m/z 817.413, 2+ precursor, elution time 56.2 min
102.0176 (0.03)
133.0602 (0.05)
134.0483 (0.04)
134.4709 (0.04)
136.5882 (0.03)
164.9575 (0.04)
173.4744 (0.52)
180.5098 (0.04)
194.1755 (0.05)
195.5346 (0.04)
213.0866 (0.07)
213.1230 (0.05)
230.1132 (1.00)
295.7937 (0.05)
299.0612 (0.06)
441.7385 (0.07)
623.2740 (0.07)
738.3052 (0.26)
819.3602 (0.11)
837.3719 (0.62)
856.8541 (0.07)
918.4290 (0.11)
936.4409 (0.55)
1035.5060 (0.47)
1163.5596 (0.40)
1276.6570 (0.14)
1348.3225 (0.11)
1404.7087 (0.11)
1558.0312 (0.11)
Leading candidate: EINEHDVVVQLQPN (prob. 99%)
Calculated monoisotopic mass: 1632.8107 Da; Share of listed intensity explained: 75%; Bonds covered: 9 of 13; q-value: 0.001; From protein: E3 ubiquitin-protein ligase RNF13 (RNF13, O43567); Location: 357-370; Organism: Homo sapiens
Peak annotations: 133.0602: y1 +N; 230.1132: y2 +P; 623.2740: b5; 738.3052: b6 +D; 837.3719: b7 +V; 936.4409: b8 +V; 1035.5060: b9 +V; 1163.5596: b10 +Q; 1276.6570: b11 +L; 1404.7087: b12 +Q; 213.0866: y2-NH3; 819.3602: b7-H2O; 918.4290: b8-H2O

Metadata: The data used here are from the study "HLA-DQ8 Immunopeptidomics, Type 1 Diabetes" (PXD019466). Species of origin: Homo sapiens. Cells lysed, HLA-DQ purified with anti-DQ antibody (SPV-L3), peptides eluted with acetic acid, RP-HPLC fractionated, concatenated fractions analysed by nanoLC on Orbitrap Fusion, data-dependent acquisition. Sample conditions: material: B lymphoblastoid cells (EBV-transformed), HLA-DQ8 immunopurified peptides; extract: anti-HLA-DQ immunoaffinity, acid elution. Prep note: protease digestion skipped. The data come from Orbitrap Fusion.